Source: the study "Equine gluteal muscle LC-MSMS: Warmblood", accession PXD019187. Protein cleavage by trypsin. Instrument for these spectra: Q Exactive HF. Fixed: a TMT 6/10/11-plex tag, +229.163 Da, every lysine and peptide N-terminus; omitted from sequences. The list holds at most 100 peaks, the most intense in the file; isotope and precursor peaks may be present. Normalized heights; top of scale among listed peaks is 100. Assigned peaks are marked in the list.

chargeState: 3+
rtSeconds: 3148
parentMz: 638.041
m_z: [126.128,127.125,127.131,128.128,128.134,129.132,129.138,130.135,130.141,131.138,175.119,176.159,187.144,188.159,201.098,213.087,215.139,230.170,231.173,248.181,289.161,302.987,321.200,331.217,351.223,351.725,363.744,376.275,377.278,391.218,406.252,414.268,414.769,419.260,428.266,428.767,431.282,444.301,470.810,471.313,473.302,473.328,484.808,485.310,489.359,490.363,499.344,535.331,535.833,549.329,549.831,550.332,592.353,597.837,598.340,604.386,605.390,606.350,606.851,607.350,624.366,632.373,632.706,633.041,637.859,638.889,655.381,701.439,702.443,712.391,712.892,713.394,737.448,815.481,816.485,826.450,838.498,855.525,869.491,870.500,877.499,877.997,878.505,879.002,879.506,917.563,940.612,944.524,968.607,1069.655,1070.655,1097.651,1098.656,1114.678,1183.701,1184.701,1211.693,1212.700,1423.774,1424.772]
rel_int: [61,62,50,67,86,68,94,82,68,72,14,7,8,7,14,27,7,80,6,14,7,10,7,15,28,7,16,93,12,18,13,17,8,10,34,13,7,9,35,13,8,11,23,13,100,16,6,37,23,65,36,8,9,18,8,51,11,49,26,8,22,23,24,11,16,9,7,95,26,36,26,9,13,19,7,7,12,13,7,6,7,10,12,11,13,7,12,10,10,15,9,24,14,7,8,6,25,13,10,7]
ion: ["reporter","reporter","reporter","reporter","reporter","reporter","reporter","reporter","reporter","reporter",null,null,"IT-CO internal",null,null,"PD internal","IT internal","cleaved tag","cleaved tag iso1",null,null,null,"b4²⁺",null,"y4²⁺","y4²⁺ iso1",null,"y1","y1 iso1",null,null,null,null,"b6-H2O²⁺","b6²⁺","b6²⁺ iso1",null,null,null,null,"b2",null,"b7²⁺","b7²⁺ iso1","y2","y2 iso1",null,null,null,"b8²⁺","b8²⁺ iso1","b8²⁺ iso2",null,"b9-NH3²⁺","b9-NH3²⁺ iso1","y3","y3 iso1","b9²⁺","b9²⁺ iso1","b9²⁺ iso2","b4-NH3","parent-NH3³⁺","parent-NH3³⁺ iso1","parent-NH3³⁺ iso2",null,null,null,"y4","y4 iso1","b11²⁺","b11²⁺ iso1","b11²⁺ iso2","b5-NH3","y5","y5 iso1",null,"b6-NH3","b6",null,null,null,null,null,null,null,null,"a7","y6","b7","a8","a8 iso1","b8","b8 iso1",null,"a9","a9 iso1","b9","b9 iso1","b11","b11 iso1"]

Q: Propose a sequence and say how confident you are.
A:
* SRPAITLENPDIK	99%

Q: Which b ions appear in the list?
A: b2, b4, b6, b7, b8, b9 and b11.